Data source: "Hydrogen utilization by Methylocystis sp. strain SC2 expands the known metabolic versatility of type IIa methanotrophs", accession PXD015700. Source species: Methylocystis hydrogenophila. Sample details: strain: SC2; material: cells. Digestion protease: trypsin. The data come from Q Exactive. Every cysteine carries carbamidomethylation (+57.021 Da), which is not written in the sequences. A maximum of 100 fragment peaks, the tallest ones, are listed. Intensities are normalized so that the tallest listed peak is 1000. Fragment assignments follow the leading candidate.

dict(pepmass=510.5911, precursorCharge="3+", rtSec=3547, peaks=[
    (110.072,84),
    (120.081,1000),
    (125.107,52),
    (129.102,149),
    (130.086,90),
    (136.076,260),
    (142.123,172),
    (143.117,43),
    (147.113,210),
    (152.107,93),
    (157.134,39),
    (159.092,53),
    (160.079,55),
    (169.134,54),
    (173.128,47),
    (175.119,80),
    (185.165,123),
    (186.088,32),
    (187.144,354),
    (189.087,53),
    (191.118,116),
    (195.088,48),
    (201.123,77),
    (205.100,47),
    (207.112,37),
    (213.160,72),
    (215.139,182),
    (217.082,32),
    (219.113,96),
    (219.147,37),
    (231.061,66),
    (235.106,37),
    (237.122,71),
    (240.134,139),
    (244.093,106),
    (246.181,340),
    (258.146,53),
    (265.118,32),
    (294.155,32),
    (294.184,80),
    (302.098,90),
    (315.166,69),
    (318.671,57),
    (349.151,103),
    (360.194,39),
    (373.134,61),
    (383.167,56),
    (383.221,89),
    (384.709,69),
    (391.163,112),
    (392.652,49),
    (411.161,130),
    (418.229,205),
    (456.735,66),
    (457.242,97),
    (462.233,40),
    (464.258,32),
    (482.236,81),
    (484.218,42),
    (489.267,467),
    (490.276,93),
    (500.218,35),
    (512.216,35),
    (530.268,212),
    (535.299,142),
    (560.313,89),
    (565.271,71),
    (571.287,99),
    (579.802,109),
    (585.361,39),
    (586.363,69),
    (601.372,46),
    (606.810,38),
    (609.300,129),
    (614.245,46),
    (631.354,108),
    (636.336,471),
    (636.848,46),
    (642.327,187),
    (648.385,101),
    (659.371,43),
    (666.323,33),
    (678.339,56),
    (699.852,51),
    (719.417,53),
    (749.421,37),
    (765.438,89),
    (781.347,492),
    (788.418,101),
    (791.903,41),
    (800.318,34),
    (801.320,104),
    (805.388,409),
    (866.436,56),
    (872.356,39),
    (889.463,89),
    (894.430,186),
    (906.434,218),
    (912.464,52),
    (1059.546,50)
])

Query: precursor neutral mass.
In daltons, 1528.751, from (m/z − 1.00728) × 3.

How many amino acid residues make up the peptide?
15 residues in total.

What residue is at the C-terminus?
Lysine, K.

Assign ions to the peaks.
147.113 [y1], 246.181 [y2], 418.229 [y4], 489.267 [y5], 636.336 [y6], 318.671 [y6(2+)], 749.421 [y7], 217.082 [b2], 411.161 [b4], 609.300 [b6], 666.323 [b7], 781.347 [b8], 894.430 [b9], 129.102 [y1-H2O], 130.086 [y1-NH3], 189.087 [a2], 383.167 [a4], 866.436 [a9], 244.093 [internal AGD], 294.155 [internal GHV], 391.163 [internal FAGD], 110.072 [imm(H)], 120.081 [imm(F)]

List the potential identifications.
SEGHVVGDIFAGDVK
Probability correct: 99%

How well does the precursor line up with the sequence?
Error in ppm: -0.5 (calculated m/z 510.5913).

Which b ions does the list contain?
b2, b4, b6, b7, b8 and b9.

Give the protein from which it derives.
ribose-phosphate diphosphokinase (F7D13_04735, A0ABX6EHP6, Methylocystis rosea), residues 220 to 234.

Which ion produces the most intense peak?
The ion at m/z 120.081 is imm(F), corresponding to the immonium ion of phenylalanine.